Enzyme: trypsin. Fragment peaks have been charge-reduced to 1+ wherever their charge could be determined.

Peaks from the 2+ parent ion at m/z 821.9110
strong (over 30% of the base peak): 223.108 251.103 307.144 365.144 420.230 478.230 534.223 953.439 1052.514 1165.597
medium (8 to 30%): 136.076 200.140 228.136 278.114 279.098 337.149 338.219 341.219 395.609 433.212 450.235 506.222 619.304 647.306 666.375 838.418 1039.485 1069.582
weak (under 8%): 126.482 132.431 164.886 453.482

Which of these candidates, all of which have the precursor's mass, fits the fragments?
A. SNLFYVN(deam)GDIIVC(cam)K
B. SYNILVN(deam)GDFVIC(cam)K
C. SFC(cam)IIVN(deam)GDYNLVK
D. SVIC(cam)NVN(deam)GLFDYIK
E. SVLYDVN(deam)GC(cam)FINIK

The answer is B.

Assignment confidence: 99%
Annotated peaks: [(307.144, "y(2)"), (420.230, "y(3)"), (666.375, "y(5)"), (838.418, "y(7)"), (953.439, "y(8)"), (1052.514, "y(9)"), (1165.597, "y(10)"), (251.103, "b(2)"), (365.144, "b(3)"), (478.230, "b(4)"), (223.108, "a(2)"), (337.149, "a(3)"), (450.235, "a(4)"), (200.140, "int NI-CO"), (228.136, "int NI"), (278.114, "int YN"), (341.219, "int NIL"), (136.076, "immonium Y")]